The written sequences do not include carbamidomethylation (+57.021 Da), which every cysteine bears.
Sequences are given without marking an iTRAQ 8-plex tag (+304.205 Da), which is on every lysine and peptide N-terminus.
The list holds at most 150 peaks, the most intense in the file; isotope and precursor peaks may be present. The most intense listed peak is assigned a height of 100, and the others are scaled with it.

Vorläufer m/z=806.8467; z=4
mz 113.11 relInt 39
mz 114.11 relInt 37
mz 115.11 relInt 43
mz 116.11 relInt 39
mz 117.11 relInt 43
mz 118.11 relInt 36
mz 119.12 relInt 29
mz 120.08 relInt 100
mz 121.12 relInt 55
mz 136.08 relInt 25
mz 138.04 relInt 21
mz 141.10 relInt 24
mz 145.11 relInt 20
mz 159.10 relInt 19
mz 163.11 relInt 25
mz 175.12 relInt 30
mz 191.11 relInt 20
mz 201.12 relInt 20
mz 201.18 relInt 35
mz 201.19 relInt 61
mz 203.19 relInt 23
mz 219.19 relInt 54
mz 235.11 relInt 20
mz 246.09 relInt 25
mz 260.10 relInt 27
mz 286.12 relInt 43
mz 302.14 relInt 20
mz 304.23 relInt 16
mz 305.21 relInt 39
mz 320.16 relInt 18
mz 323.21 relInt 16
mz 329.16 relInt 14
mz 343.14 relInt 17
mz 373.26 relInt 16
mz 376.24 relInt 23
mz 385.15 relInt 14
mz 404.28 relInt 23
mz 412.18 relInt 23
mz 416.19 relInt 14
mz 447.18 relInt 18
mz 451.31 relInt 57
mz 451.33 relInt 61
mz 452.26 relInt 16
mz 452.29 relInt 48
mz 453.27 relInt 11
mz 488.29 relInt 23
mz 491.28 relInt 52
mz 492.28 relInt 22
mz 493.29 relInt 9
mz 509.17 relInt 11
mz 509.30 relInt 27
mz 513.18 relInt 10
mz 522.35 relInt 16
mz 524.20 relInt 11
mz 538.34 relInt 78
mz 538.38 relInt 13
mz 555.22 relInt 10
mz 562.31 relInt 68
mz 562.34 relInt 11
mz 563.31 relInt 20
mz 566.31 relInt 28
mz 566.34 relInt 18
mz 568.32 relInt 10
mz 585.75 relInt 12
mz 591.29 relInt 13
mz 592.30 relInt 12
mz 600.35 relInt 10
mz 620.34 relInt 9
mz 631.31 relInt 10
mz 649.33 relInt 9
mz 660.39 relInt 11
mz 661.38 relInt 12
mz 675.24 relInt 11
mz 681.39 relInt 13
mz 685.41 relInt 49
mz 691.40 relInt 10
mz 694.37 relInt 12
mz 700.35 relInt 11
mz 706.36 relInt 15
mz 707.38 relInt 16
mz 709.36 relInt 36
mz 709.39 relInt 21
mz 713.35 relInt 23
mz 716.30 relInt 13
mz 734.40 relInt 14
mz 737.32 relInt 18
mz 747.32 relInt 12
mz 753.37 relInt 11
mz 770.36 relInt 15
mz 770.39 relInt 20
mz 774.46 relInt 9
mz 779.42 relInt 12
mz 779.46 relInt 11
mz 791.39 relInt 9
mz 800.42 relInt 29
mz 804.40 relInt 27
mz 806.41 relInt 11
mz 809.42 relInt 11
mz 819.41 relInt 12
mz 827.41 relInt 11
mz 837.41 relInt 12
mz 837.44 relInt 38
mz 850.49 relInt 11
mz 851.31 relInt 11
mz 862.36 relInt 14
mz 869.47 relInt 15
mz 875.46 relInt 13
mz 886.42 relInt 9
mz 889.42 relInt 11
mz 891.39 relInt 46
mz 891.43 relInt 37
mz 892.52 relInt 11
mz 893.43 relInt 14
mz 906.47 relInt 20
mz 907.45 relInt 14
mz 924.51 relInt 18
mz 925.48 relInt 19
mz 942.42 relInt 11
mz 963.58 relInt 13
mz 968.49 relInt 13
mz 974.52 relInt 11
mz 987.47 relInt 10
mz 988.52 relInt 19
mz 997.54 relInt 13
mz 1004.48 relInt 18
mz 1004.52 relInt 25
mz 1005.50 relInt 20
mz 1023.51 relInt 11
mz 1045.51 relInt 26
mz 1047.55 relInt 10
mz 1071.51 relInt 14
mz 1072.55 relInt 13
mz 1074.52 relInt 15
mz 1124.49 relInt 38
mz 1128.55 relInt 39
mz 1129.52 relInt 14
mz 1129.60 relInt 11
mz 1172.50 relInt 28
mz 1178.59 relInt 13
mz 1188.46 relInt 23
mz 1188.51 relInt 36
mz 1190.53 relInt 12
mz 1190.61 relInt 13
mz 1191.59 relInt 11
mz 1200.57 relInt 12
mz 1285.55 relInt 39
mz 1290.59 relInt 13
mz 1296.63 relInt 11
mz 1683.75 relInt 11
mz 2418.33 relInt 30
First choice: FGGMGMGDDPM(ox)GAMGAMGGMGGMDFSK
Confidence: 20%
Could also be: FGGMGMGDDPMGAM(ox)GAMGGMGGMDFSK, probability 20%; FGGMGMGDDPMGAMGAM(ox)GGMGGMDFSK, probability 20%; FGGM(ox)GMGDDPMGAMGAMGGMGGMDFSK, probability 15%
The peaks do not settle the modification site.
Observed mass: 3223.358 Da
Assigned peaks (best match): tag reporter = 113.11 | tag reporter = 114.11 | tag reporter = 115.11 | tag reporter = 116.11 | tag reporter = 117.11 | tag reporter = 118.11 | tag reporter = 119.12 | tag reporter = 121.12 | cleaved tag = 305.21 | y1 = 451.31 | b1 = 452.29 | b2 = 509.30 | y2 = 538.34 | b3 = 566.31 | y3 = 685.41 | y4 = 800.42 | y6 = 988.52 | y7 = 1045.51 | b9 = 1172.50 | y10 = 1290.59

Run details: The sample under study is from Arachis hypogaea. Proteins were cut into peptides with trypsin. Spectra from TripleTOF 5600.